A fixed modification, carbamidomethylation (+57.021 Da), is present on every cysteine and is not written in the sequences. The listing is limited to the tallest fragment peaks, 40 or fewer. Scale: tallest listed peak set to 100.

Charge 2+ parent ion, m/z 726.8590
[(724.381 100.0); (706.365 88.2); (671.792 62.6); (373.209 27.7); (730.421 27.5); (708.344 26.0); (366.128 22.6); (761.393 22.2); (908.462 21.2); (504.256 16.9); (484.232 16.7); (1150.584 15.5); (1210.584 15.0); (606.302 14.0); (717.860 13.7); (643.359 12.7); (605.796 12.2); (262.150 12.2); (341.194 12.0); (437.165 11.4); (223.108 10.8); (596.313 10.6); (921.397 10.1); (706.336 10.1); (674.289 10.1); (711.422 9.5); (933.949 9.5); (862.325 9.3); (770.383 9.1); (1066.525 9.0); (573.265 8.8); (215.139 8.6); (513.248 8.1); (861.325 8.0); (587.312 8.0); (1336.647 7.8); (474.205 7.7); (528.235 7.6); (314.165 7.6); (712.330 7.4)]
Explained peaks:
y(3)	341.194
y(4)	504.256
y(7)	761.393
y(8)	908.462
y(10)	1066.525
y(12)	1210.584
y(12)^2	605.796
a(2)	215.139
parent-18^2	717.860
y(12)^2 iso1	606.302
Suggested sequence: ELGSGTFGTVYHGK, probable, 90%
Calculated monoisotopic mass: 1451.7045 Da
Error: -0.7 ppm
Matched intensity: 20%
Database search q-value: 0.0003
Measured neutral mass: 1451.703 Da
Order not fixed by the main ion series: E1-L2, G3-S4, G5-T6, G8-V10, H12-K14

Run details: Sample source (organism): Arabidopsis thaliana. Sample conditions: extract: IgG bead affinity purification, in-gel tryptic digest. Digestion was done with trypsin. The mass spectrometer was maXis.